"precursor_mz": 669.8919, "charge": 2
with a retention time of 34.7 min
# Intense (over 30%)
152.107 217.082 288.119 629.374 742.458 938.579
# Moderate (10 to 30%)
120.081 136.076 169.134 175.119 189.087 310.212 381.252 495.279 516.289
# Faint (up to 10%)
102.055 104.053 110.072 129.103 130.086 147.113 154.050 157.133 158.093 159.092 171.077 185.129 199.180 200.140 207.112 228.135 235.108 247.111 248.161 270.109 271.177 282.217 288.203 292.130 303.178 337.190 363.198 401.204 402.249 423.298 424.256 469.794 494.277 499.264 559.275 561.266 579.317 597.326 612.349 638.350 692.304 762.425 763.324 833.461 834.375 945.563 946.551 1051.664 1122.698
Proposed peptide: SEALK[+68.0262]ILNNIR
Est. probability: 99%
Modified residues: crotonylation on K5 | Monoisotopic mass: 1337.7667 Da | Mass error: +1.9 ppm | Intensity explained: 58% | Taxon: Escherichia coli
Peak labels: 742.458 (y6) | 217.082 (b2) | 629.374 (y5) | 288.119 (b3) | 938.579 (y7) | 516.289 (y4) | 175.119 (y1) | 189.087 (a2) | 310.212 (int LK[+68.0262]) | 381.252 (int ALK[+68.0262]) | 1051.664 (y8) | 1122.698 (y9) | 282.217 (int LK[+68.0262]-CO) | 402.249 (y3) | 157.133 (int AL-CO) | 288.203 (y2) | 401.204 (b4) | 102.055 (immonium E) | 469.794 (y7 2+) | 597.326 (b5) | 423.298 (int LK[+68.0262]I) | 185.129 (int AL) | 200.140 (int LN-CO) | 158.093 (y1-NH3) | 579.317 (b5-H2O) | 270.109 (b3-H2O) | 612.349 (y5-NH3) | 499.264 (y4-NH3) | 228.135 (int LN) | 271.177 (y2-NH3)

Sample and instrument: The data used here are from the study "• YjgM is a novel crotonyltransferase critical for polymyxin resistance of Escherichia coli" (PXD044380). Source organism: Escherichia coli. Sample conditions: material: whole-cell protein; genotype: wild type; extract: crotonyl-lysine peptide enrichment. Cleaved with trypsin. Run on Q Exactive, fragmented with HCD.